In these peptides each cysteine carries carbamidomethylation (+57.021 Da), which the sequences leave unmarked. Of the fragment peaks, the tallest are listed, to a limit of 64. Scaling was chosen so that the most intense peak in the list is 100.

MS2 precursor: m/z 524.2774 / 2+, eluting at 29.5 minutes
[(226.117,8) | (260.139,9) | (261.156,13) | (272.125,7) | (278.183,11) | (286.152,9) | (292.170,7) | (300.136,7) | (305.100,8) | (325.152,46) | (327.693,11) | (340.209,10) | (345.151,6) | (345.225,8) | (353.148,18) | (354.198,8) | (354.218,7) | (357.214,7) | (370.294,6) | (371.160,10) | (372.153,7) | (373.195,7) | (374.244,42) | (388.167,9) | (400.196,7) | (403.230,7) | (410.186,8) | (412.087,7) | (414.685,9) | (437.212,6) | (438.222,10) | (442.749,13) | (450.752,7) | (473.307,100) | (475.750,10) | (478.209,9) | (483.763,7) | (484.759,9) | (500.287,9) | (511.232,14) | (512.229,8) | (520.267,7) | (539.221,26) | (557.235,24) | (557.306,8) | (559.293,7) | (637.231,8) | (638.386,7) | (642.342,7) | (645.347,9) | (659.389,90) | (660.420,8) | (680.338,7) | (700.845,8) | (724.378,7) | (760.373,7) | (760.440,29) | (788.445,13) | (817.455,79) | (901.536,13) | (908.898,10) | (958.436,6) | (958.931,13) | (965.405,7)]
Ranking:
1. ETGTWVLNK (almost certain, 99%)
PTMs: none | Formula: C47H74N12O15 | Theoretical neutral mass: 1046.5397 Da | Organism: Caulobacter vibrioides | Measured neutral mass: 1046.540 Da | Residues whose order the peaks leave open: E1-T2, N8-K9
Matched peaks:
261.156	y2
374.244	y3
473.307	y4
659.389	y5
760.440	y6
817.455	y7
357.214	y3-NH3
450.752	y8-H2O 2+
371.160	b4-H2O
557.235	b5-H2O
500.287	internal TWVL

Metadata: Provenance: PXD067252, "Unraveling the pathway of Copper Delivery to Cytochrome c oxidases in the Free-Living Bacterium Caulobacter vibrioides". Derived from Caulobacter vibrioides NA1000. Conditions of this sample: strain: NA1000; material: whole cells. Enzymatic digestion was performed using trypsin. The instrument in this experiment was timsTOF Pro.